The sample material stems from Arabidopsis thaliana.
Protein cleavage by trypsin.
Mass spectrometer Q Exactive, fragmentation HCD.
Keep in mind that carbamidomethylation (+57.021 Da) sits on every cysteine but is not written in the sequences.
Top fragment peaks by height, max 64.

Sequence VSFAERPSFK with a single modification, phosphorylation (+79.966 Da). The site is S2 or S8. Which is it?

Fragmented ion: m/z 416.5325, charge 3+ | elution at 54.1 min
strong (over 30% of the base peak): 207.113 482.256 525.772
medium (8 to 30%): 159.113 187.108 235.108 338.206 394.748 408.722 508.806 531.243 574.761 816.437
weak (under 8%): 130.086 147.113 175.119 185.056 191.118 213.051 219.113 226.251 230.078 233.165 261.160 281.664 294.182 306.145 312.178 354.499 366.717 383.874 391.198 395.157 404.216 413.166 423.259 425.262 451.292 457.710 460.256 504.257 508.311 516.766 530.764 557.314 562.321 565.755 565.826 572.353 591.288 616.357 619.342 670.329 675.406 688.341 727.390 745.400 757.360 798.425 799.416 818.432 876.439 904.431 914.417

It sits on S8: VSFAERPS[+79.9663]FK. Agreement with b2 at 187.108, y7^2+ at 457.710 and y8^2+ at 531.243 is found for S8 but not for S2.

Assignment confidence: 99%
Peaks accounted for: 147.113 y1 | 294.182 y2 | 914.417 y7 | 457.710 y7^2+ | 531.243 y8^2+ | 354.499 y8^3+ | 574.761 y9^2+ | 187.108 b2 | 130.086 y1-NH3 | 460.256 y4-H3PO4 | 616.357 y5-H3PO4 | 745.400 y6-H3PO4 | 816.437 y7-H3PO4 | 408.722 y7-H3PO4^2+ | 482.256 y8-H3PO4^2+ | 525.772 y9-H3PO4^2+ | 565.755 y9-H2O^2+ | 159.113 a2 | 383.874 precursor-H3PO4^3+ | 191.118 internal-FA-CO | 207.113 internal-SF-CO | 219.113 internal-FA | 235.108 internal-SF | 306.145 internal-SFA | 504.257 internal-FAER